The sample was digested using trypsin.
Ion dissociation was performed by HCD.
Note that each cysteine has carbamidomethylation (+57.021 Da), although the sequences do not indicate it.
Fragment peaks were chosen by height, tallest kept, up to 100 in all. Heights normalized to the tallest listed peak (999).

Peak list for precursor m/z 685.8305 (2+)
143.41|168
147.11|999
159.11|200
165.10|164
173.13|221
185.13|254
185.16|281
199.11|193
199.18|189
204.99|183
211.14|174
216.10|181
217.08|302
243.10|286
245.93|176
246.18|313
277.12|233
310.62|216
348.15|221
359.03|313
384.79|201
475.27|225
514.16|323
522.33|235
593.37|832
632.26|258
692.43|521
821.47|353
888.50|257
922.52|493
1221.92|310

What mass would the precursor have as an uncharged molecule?
1369.646 Da, where the mass equals 2 times (m/z − 1.00728).

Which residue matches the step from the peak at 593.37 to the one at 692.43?
The interval measures 99.06 and matches valine (V), residue mass 99.07.

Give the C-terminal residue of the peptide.
K, lysine.

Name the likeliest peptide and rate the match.
  EGDM(ox)TEVAYIVK | 0.99

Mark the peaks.
147.11: y1; 593.37: y5; 692.43: y6; 922.52: y8; 821.47: y7; 246.18: y2; 522.33: y4

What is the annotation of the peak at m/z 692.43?
At m/z 692.43 the ion is y6, which denotes the last 6 residues (VAYIVK), charge 1+.

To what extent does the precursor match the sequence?
m/z calculated: 685.8290. Resulting error: +2.1 ppm.

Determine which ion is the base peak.
At m/z 147.11: y1, corresponding to the last residue (K), charge 1+.

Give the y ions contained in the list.
y1, y2, y4, y5, y6, y7 and y8.